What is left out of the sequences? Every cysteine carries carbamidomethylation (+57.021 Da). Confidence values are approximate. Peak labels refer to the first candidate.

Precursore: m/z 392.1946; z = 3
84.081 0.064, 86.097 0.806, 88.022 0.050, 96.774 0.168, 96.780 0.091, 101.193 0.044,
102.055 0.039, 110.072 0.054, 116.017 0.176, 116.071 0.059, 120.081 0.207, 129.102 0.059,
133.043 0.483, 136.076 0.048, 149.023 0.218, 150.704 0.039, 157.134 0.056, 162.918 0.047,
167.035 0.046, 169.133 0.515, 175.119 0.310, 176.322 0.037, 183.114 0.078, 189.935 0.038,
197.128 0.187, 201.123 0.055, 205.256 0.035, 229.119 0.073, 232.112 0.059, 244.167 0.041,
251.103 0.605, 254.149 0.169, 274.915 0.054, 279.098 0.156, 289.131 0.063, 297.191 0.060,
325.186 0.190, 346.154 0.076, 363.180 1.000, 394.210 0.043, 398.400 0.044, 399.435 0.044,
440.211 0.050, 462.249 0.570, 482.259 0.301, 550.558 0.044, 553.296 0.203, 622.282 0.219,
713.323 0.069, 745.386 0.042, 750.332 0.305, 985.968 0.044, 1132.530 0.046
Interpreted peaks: 86.097 [imm L/I], 133.043 [imm C(cam)], 169.133 [internal PV-CO], 175.119 [y1], 197.128 [internal PV], 201.123 [a2], 229.119 [b2], 254.149 [internal PVG], 289.131 [y2-NH3], 325.186 [internal PVGA], 346.154 [y3-NH3], 363.180 [y3], 462.249 [y4], 482.259 [b5], 553.296 [b6], 622.282 [y5], 713.323 [b7], 750.332 [y7]
Best candidate: IDPVGACVGMR 99%
Modifications: only the fixed ones | Monoisotopic mass: 1173.5634 Da | Error: -1.3 ppm | Share of listed intensity explained: 65% | Source protein: Transcription termination/antitermination protein NusA (nusA, P0AFF8) | Position in protein: 245-255

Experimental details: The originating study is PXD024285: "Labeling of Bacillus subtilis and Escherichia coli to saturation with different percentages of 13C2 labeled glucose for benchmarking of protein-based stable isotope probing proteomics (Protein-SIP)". Species listed for the study: Escherichia coli and Bacillus subtilis subsp. subtilis 6051-HGW. Sample details: strain: K12; material: cells; medium: M9 minimal medium with glucose; treatment: glucose-2-13C labeling; dose: 0% 13C2 glucose (natural abundance). Protein cleavage by trypsin. Acquisition: HCD on Q Exactive Plus.